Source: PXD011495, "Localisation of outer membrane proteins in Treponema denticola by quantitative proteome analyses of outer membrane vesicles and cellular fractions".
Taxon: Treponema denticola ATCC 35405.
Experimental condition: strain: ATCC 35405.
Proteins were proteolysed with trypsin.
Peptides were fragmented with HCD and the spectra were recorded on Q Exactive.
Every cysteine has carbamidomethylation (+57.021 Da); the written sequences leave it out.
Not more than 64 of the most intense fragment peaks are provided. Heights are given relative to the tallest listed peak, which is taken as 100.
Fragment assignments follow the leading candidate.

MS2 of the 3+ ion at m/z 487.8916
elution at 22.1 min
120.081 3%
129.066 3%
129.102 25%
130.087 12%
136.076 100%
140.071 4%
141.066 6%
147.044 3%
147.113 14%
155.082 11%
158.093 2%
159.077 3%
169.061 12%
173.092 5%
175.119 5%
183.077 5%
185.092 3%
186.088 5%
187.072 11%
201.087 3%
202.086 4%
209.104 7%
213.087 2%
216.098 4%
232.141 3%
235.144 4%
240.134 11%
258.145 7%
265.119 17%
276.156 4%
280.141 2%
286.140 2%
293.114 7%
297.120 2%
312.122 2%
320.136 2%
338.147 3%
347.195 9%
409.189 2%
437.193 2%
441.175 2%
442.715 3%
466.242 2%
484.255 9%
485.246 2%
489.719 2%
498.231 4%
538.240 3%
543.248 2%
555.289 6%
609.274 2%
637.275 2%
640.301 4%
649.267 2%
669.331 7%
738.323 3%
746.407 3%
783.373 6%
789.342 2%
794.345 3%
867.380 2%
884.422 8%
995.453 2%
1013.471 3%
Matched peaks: 147.113 = y_1 +K, 276.156 = y_2 +E, 347.195 = y_3 +A, 484.255 = y_4 +H, 555.289 = y_5 +A, 669.331 = y_6 +N, 783.373 = y_7 +N, 884.422 = y_8 +T, 442.715 = y_8²⁺, 1013.471 = y_9 +E, 187.072 = b_2 +EG, 286.140 = b_3 +V, 129.102 = y_1-H2O, 130.087 = y_1-NH3, 466.242 = y_4-H2O, 995.453 = y_9-H2O, 498.231 = y_9-H2O²⁺, 169.061 = b_2-H2O, 159.077 = a_2, 258.145 = a_3, 158.093 = internal NA-CO, 173.092 = internal AE-CO, 183.077 = internal AE-H2O, 186.088 = internal NA, 201.087 = internal AE, 209.104 = internal AH, 216.098 = internal TN, 265.119 = internal YE-CO, 280.141 = internal AHA, 293.114 = internal YE, 320.136 = internal HAE-H2O, 338.147 = internal HAE, 437.193 = internal NNAH, 136.076 = imm. Y
Top hit: EGVYETNNAHAEK (confidence 99%)
Modified residues: none
Formula: C61H92N18O24
Calculated monoisotopic mass: 1460.6532 Da
Precursor mass error: -0.1 ppm
Intensity explained: 75%
Backbone bonds with an ion: 11 of 12
From protein: Hydrogenase accessory protein HypB (hypB, Q73KQ2)
Measured neutral mass: 1460.653 Da